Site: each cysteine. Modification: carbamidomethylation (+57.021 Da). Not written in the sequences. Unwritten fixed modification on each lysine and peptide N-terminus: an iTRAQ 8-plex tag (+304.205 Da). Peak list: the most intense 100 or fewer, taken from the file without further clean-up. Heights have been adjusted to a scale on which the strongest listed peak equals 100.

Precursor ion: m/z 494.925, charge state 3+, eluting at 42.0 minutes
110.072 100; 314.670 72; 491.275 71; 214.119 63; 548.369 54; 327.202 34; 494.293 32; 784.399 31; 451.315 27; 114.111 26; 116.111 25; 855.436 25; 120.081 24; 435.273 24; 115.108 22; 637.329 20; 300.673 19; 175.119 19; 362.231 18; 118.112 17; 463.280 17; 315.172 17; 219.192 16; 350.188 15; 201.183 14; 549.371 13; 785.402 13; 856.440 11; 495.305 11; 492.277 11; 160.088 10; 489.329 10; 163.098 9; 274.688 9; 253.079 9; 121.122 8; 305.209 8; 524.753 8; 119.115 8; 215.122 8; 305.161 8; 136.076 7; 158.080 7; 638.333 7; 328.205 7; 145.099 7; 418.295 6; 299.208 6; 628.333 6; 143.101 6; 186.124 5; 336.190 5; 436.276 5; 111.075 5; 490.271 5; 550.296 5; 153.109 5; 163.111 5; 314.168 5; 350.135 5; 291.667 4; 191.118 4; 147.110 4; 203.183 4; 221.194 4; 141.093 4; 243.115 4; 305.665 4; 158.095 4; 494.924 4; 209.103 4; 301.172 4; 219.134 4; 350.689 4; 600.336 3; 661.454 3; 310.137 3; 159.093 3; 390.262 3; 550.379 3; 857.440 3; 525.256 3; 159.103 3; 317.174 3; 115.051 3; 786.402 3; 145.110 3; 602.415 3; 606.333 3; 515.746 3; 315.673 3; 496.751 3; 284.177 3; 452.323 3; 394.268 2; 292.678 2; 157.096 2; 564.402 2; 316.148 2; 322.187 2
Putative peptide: GEHAFSDLFR
Match probability: 99%
Runners-up: none found
Elemental formula: C60[13C]7H99N18[15N]O19
Theoretical neutral mass: 1481.7570 Da
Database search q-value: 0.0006
Observed mass: 1481.753 Da
Residues the ladder does not order: none
Annotation: 110.072 = Imm-H; 111.075 = Imm-H M+1; 114.111 = reporter ion; 115.108 = reporter ion; 116.111 = reporter ion; 118.112 = reporter ion; 119.115 = reporter ion; 121.122 = reporter ion; 158.095 = y1-NH3; 175.119 = y1; 209.103 = internal-HA; 305.161 = y2-NH3; 314.670 = b3^2; 315.172 = b3^2 M+1; 315.673 = b3^2 M+2; 316.148 = internal-SDL; 322.187 = y2; 350.135 = internal-FSD; 350.188 = b4^2; 350.689 = b4^2 M+1; 362.231 = b1; 435.273 = y3; 436.276 = y3 M+1; 463.280 = a2; 491.275 = b2; 492.277 = b2 M+1; 494.924 = parent^3; 496.751 = y8^2; 515.746 = b7-H2O^2; 524.753 = b7^2; 525.256 = b7^2 M+1; 550.296 = y4; 600.336 = a3; 628.333 = b3; 637.329 = y5; 638.333 = y5 M+1; 784.399 = y6; 785.402 = y6 M+1; 786.402 = y6 M+2; 855.436 = y7; 856.440 = y7 M+1; 857.440 = y7 M+2

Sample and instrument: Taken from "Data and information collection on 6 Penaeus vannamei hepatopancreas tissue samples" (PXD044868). The sample was obtained from Penaeus vannamei. Experimental condition: material: hepatopancreas; treatment: white spot syndrome virus infection; time: 12 h post infection. For digestion, trypsin was used. Mass spectrometer: Q Exactive HF.